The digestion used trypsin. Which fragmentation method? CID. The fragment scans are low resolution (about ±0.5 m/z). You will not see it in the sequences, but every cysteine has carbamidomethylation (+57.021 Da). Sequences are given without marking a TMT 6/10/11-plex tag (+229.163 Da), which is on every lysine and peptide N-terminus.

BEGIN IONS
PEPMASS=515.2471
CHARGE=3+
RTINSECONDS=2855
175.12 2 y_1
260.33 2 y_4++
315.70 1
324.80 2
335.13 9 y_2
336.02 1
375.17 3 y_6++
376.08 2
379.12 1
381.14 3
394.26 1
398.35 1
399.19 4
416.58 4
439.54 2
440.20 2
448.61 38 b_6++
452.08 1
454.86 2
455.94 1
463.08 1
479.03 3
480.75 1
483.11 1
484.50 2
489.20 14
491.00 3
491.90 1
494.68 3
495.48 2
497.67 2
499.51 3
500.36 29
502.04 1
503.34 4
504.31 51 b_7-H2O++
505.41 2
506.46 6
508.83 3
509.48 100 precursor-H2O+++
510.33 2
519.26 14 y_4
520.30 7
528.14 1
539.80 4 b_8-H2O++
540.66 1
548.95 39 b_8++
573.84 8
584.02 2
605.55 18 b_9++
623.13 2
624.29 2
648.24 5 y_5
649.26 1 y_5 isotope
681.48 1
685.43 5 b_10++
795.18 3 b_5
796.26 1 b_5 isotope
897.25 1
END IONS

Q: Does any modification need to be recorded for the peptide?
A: No modification to report.

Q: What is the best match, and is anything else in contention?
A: ETYGDTEAICR
Certainty: 99%

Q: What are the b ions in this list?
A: b5, b6, b8, b9 and b10.

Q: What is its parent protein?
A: Plasma membrane calcium-transporting ATPase 2 (Atp2b2, Q9R0K7), residues 48 to 58.

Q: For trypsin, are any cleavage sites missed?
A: No missed cleavages.

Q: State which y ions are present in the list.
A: y1, y2, y4, y5 and y6.